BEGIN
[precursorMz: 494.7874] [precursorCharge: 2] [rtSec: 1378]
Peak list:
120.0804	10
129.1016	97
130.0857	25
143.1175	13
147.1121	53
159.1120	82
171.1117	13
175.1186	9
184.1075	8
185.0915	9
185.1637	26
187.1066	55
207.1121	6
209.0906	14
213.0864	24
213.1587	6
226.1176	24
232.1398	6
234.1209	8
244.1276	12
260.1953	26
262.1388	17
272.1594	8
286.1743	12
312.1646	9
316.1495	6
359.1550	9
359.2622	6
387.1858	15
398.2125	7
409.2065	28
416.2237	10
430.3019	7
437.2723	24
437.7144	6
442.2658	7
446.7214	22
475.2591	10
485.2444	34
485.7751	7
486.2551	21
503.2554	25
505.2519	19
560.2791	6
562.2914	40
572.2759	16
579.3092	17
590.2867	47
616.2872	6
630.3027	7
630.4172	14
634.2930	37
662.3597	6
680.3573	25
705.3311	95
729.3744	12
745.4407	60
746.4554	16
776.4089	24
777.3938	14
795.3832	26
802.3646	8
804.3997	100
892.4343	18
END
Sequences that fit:
* DKDSIAVLK 99%
Formula: C43H77N11O15
Calculated mass: 987.5601 Da
Protein: Uncharacterized protein F44E2.8 (F44E2.8, P34438)
Residues: 137-145
Taxon: Caenorhabditis elegans
Neutral mass: 987.560 Da
Ion assignments: y1 147.11, y2 260.20, y3 359.26, y4 430.30, y6 630.42, y7 745.44, y8++ 437.27, b2 244.13, b3 359.16, b6 630.30, b7 729.37, y1-H2O 129.10, y1-NH3 130.09, b2-H2O 226.12, precursor-H2O++ 485.78

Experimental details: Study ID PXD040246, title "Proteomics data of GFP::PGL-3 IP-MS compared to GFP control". Source organism: Caenorhabditis elegans. Recorded for this sample: material: embryos; treatment: heat stress (26 °C); extract: GFP-Trap immunoprecipitation. Proteins were proteolysed with trypsin. Instrument: Orbitrap Exploris 480 (fragmentation by HCD).